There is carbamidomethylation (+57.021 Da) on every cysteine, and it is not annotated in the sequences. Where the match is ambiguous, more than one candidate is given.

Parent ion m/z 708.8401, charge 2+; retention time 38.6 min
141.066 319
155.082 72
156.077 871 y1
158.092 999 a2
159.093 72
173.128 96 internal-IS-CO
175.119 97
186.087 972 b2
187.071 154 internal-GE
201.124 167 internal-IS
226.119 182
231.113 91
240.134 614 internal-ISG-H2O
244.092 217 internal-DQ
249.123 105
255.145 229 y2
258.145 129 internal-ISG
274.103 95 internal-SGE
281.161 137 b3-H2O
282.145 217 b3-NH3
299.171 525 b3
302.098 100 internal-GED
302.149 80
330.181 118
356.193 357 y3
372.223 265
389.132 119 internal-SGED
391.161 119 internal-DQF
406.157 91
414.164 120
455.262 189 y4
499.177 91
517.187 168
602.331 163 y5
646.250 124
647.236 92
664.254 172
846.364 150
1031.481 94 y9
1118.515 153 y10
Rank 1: NAISGEDQFVTVH, 99%
Modifications: none
Elemental formula: C61H93N17O22
Mass error: -1.7 ppm
Explained intensity: 74%
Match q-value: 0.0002
Protein: Eukaryotic translation initiation factor 3 subunit D (MMYC01_209418, A0A175VVV0)
Protein positions: 418-430
Organism: Madurella mycetomatis
Measured neutral mass: 1415.666 Da
Specificity: one end was not made by the enzyme
Stretches of unproven order: N1-A2, G5-Q8

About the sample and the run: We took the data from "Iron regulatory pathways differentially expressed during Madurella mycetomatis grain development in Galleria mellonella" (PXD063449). The analysed material came from Madurella mycetomatis. Sample details: strain: MM55; material: mycelia; treatment: iron limitation; time: 7 days; medium: iron-deplete yeast nitrogen base with glucose and glutamine, pH 6.5; extract: SDS lysate, FASP tryptic digest. Digested with trypsin. Mass spectrometer: Q Exactive. Fragmentation method: HCD.